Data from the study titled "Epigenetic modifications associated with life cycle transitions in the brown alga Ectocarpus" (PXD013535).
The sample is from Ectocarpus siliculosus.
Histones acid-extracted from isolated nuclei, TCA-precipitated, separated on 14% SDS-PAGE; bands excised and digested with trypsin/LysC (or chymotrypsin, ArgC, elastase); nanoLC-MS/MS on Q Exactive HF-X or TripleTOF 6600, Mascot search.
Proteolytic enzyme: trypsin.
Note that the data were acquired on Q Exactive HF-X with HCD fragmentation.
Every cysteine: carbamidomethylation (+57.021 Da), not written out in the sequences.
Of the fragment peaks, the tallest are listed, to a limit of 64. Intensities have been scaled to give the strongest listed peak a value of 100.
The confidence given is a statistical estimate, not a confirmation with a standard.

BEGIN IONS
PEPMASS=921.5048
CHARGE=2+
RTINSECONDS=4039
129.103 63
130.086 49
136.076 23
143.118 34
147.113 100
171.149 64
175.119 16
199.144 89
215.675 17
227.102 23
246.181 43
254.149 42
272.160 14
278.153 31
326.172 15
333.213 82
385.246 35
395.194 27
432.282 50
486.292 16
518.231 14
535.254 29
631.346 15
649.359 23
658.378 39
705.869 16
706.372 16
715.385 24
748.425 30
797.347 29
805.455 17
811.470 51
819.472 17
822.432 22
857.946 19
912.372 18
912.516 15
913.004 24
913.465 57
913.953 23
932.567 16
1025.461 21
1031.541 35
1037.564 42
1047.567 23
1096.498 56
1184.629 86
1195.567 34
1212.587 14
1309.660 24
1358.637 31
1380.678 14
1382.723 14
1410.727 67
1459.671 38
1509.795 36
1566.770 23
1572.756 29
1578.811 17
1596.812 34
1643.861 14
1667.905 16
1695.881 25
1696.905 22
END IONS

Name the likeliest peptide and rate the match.
* VVVDELRPEFPEVSVK: 0.99

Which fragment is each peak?
129.103 (y1-H2O), 130.086 (y1-NH3), 147.113 (y1), 171.149 (a2), 199.144 (b2), 227.102 (internal PE), 246.181 (y2), 326.172 (internal PEV), 333.213 (y3), 432.282 (y4), 658.378 (y6), 705.869 (b12 2+), 706.372 (b12 2+ isotope), 715.385 (y12 2+), 805.455 (y7), 811.470 (b7), 822.432 (y14 2+), 1031.541 (y9), 1037.564 (b9), 1184.629 (b10), 1382.723 (a12), 1410.727 (b12), 1509.795 (b13), 1578.811 (b14-H2O), 1596.812 (b14), 1643.861 (y14), 1667.905 (a15), 1695.881 (b15)

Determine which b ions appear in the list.
b2, b7, b9, b10, b12, b13, b14 and b15.